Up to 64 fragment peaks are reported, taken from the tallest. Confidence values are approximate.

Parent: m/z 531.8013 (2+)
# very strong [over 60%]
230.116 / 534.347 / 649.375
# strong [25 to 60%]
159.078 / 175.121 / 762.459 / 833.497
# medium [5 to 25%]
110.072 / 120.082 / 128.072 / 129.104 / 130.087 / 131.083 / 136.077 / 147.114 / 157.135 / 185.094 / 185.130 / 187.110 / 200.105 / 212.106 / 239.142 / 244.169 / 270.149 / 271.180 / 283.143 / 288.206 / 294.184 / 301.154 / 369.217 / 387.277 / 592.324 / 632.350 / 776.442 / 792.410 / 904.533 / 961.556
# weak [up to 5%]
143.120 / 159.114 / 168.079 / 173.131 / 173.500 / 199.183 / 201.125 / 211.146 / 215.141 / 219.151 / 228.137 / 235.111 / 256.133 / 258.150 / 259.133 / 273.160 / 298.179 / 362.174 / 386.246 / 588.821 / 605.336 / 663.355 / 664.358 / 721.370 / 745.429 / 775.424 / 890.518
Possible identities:
#1 TGAALDFVLR (prob. 99%)
Mods: none
Calculated monoisotopic mass: 1061.5869 Da
Precursor error: +1.0 ppm
Bond coverage: 9 of 9
Specificity: one end was not made by the enzyme
Residues whose order the peaks leave open: none
Annotated peaks: y(5) (649.375), b(3) (230.116), y(4) (534.347), y(6) (762.459), b(2) (159.078), y(7) (833.497), y(1) (175.121), imm(F) (120.082), b(4) (301.154), y(8) (904.533), y(9) (961.556), b(3)-H2O (212.106), internal AL-CO (157.135), y(5)-NH3 (632.350), y(2) (288.206), a(2) (131.083), b(4)-H2O (283.143), y(3) (387.277), y(2)-NH3 (271.180), internal GAA (200.105), internal AL (185.130), a(4) (273.160), internal DFV (362.174), y(6)-NH3 (745.429)

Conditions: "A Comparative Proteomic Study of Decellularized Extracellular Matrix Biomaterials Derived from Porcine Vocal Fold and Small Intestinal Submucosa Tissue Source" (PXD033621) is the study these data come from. Species of origin: Sus scrofa. For digestion, trypsin was used. Spectra from Orbitrap Fusion.